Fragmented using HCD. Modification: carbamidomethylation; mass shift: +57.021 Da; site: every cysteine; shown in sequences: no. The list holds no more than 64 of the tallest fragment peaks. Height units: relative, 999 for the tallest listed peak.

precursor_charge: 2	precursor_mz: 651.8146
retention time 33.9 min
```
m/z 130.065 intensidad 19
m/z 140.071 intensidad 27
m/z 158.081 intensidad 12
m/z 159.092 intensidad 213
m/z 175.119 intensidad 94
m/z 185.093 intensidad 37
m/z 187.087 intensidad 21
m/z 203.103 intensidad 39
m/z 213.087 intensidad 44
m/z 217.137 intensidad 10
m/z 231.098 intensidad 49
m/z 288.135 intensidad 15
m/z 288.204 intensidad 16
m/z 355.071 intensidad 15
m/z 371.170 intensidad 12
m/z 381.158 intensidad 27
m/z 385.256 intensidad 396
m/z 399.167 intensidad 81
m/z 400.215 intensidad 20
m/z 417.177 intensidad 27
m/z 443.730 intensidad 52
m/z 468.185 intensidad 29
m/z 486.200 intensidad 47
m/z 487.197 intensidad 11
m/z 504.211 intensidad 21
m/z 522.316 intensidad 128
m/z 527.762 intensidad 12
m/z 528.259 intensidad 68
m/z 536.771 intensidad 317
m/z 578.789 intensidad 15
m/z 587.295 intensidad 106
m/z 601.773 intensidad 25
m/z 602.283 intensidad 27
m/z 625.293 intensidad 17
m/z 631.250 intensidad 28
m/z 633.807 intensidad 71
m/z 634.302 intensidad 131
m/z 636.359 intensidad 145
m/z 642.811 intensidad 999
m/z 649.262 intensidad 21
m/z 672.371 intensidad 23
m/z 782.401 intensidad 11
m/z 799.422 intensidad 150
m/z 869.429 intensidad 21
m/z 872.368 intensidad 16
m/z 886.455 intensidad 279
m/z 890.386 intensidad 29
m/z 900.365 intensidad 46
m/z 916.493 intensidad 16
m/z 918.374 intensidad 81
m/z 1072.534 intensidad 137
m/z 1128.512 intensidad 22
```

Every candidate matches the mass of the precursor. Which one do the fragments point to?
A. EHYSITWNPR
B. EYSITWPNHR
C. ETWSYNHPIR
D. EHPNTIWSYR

Option C.

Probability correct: 99%
Assignments: 159.092 -> W immonium, 175.119 -> y1, 203.103 -> a2, 213.087 -> b2-H2O, 231.098 -> b2, 288.135 -> int. TW, 288.204 -> y2, 385.256 -> y3, 399.167 -> b3-H2O, 400.215 -> y6^2, 417.177 -> b3, 443.730 -> y7^2, 486.200 -> b4-H2O, 504.211 -> b4, 522.316 -> y4, 527.762 -> y8-H2O^2, 528.259 -> y8-NH3^2, 536.771 -> y8^2, 587.295 -> y9^2, 636.359 -> y5, 642.811 -> precursor-H2O^2, 649.262 -> b5-H2O, 782.401 -> y6-NH3, 799.422 -> y6, 869.429 -> y7-NH3, 886.455 -> y7, 890.386 -> a7, 900.365 -> b7-H2O, 918.374 -> b7, 1072.534 -> y8, 1128.512 -> b9